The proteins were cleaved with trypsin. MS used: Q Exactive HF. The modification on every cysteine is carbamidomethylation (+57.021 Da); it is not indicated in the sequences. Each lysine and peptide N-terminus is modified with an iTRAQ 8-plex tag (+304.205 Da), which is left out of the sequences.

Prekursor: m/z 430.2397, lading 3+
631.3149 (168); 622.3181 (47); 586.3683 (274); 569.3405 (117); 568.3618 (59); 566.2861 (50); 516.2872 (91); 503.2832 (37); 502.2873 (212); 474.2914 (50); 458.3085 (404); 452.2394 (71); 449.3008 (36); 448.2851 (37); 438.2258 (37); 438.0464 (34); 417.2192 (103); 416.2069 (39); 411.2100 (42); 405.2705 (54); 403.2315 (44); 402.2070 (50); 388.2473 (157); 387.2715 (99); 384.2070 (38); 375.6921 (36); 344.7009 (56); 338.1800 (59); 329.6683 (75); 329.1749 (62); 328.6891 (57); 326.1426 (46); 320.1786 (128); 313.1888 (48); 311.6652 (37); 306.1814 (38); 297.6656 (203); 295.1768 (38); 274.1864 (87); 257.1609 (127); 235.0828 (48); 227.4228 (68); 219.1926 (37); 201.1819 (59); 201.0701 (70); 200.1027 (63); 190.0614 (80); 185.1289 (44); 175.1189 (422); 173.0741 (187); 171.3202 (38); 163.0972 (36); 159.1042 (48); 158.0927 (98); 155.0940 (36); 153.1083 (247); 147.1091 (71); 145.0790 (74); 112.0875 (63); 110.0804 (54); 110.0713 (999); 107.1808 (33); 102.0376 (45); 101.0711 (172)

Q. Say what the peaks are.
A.
ion	m/z
imm(Q)	101.0711
imm(H)	110.0713
imm(R-17)	112.0875
y1-17	158.0927
y1	175.1189
AL internal	185.1289
QA internal	200.1027
y2-17	257.1609
y2	274.1864
QAL internal	313.1888
y3	387.2715
b4^2	416.2069
y4	458.3085
b2	566.2861
y5-17	569.3405
y5	586.3683

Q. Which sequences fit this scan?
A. M(ox)NHQALVR
Probability correct: 99%
Next best: none

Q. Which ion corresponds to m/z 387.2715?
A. At m/z 387.2715: y3, corresponding to the last 3 residues (LVR), charge 1+.